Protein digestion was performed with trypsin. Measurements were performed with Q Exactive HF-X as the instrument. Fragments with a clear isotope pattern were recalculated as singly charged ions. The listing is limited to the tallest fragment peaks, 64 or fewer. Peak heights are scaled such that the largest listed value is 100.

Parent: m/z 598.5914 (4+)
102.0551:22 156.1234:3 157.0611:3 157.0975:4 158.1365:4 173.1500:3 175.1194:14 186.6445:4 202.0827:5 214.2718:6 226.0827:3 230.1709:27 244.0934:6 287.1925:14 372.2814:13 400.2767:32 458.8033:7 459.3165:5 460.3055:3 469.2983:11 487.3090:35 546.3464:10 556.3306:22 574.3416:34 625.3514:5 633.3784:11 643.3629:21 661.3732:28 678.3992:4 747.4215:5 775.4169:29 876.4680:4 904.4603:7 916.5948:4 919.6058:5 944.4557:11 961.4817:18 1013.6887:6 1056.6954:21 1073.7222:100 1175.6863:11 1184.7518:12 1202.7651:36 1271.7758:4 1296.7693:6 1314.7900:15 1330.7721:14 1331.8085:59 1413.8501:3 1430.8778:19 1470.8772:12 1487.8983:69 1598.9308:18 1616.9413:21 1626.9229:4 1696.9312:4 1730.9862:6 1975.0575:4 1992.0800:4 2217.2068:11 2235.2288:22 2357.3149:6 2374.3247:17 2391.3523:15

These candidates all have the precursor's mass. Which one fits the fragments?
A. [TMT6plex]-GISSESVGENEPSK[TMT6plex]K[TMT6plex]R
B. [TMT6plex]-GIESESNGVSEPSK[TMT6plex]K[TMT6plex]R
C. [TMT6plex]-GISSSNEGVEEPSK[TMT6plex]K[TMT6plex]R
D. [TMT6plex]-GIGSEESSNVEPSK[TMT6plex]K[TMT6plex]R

Answer C: [TMT6plex]-GISSSNEGVEEPSK[TMT6plex]K[TMT6plex]R. Matched b and y fragment ions: 9 for A, 7 for B, 17 for C and 7 for D.

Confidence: 99%
Marked peaks: immonium E (102.0551), int(GV) (157.0975), y1+ (175.1194), int(SN) (202.0827), int(NE-H2O) (226.0827), whole tag (230.1709), int(NE) (244.0934), b1+ (287.1925), a2+ (372.2814), b2+ (400.2767), a3+ (459.3165), b3-H2O+ (469.2983), b3+ (487.3090), a4+ (546.3464), b4-H2O+ (556.3306), b4+ (574.3416), a5+ (633.3784), b5-H2O+ (643.3629), b5+ (661.3732), a6+ (747.4215), b6+ (775.4169), a7+ (876.4680), b7+ (904.4603), b8-NH3+ (944.4557), b8+ (961.4817), y5-NH3+ (1056.6954), y5+ (1073.7222), y6-H2O+ (1184.7518), y6+ (1202.7651), y7-NH3+ (1314.7900), y7+ (1331.8085), y8-NH3+ (1413.8501), y8+ (1430.8778), y9-NH3+ (1470.8772), y9+ (1487.8983), y10-H2O+ (1598.9308), y10+ (1616.9413), y11+ (1730.9862), y14-NH3+ (1975.0575), y14+ (1992.0800), prec+ (2391.3523)